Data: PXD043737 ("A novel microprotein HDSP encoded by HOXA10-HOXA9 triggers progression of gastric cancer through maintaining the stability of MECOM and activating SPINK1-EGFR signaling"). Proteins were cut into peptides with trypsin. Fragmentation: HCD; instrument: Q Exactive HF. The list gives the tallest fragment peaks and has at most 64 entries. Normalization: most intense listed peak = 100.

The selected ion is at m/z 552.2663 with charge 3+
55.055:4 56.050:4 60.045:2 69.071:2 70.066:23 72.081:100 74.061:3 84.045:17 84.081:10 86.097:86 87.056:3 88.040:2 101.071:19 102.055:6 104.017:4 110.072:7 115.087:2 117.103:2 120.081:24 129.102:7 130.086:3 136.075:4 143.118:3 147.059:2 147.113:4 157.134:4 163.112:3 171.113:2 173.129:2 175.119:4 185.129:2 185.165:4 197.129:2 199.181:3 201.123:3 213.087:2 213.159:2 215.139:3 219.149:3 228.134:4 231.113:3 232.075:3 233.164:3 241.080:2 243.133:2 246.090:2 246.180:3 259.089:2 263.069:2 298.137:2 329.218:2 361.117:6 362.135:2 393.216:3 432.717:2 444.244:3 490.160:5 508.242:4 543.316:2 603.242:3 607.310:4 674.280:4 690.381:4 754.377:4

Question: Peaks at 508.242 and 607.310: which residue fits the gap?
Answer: The spacing of 99.068 matches valine (V), whose residue mass is 99.068.

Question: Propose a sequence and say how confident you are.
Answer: C(+71.04)GEEIAVQFVDM(+15.99)VK (prob. 99%)

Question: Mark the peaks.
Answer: 147.113 is y1 +K, 74.061 is y1++, 246.180 is y2 +V, 393.216 is y3 +M(+15.99), 508.242 is y4 +D, 607.310 is y5 +V, 754.377 is y6 +F, 232.075 is b2 +C(+71.04)G, 361.117 is b3 +E, 490.160 is b4 +E, 603.242 is b5 +I, 674.280 is b6 +A, 129.102 is y1-H2O, 130.086 is y1-NH3, 329.218 is y3-CH4SO, 444.244 is y4-CH4SO, 543.316 is y5-CH4SO, 690.381 is y6-CH4SO, 432.717 is y7-H2O++, 147.059 is a1, 143.118 is internal AV-CO, 157.134 is internal IA-CO, 171.113 is internal AV, 185.129 is internal IA, 215.139 is internal EI-CO, 228.134 is internal VQ, 241.080 is internal EE-H2O, 243.133 is internal EI, 259.089 is internal EE, 263.069 is internal DM(+15.99), 362.135 is internal VDM(+15.99), 72.081 is imm. V, 84.045 is imm. E-H2O, 84.081 is imm. K-NH3, 86.097 is imm. L/I, 88.040 is imm. D, 101.071 is imm. Q, 102.055 is imm. E, 120.081 is imm. F

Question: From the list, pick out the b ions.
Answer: b2, b3, b4, b5 and b6.